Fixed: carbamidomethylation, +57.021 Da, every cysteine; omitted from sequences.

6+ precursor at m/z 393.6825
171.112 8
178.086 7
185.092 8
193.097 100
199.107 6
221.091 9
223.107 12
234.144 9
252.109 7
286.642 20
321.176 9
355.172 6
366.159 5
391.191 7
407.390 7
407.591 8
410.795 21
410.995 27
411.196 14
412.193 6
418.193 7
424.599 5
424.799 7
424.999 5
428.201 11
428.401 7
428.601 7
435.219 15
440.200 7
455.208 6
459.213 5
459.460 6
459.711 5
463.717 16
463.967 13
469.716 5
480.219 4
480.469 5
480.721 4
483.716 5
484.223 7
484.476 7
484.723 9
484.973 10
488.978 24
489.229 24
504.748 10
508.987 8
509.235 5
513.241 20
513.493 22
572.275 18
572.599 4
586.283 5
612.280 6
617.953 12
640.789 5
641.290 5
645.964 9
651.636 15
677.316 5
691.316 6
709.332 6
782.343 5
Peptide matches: {"GYSPTHREEEYGKNHHNSSK": "99%"}
Modified residues: none | Elemental formula: C99H145N33O35 | Precursor error: -2.9 ppm | Explained intensity: 37% | Bond coverage: 11 of 19 | Organism: Homo sapiens | Measured neutral mass: 2356.051 Da | Residues the ladder does not order: G1-Y2, S3-P4, H6-E10, G12-K13, S19-K20
Annotated peaks: 193.097 is a2, 221.091 is b2, 234.144 is y2, 286.642 is y5++, 321.176 is y3, 355.172 is y6++, 391.191 is y10+++, 412.193 is y7++, 418.193 is y4-NH3, 435.219 is y4, 504.748 is y9++, 572.275 is y5, 586.283 is y10++, 617.953 is y15+++, 651.636 is y16+++, 709.332 is y6

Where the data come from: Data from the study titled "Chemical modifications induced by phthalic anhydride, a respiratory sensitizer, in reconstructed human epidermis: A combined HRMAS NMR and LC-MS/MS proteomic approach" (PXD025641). Source organism: Homo sapiens. Enzyme used for proteolysis: trypsin. Spectra were acquired on Q Exactive HF.